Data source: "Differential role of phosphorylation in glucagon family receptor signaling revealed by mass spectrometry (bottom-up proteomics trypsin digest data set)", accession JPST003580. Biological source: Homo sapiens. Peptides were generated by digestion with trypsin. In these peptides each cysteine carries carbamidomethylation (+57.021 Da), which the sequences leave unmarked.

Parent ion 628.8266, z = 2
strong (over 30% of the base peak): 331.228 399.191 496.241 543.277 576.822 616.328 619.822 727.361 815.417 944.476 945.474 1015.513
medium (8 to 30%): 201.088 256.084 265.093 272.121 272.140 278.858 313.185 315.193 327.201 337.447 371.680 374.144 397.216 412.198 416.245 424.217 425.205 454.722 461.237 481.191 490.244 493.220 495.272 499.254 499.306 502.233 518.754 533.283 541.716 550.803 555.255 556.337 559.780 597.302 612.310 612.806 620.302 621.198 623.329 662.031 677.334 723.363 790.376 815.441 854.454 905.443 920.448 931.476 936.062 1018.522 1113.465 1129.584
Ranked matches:
1) QLAEAQPEATAK (confidence 0.75)
Precursor neutral mass: 1255.639 Da
Fragment assignments: y6 = 616.328, y8 = 815.417, y9 = 944.476, y10 = 1015.513, b3 = 313.185, y7-NH3 = 727.361, y10-H2O^2 = 499.254, b4-H2O = 424.217, b4-NH3 = 425.205, b5-NH3 = 496.241, b9-H2O = 920.448, precursor-H2O^2 = 619.822, precursor-NH3^2 = 620.302, int. AEA = 272.121, y9 M+1 = 945.474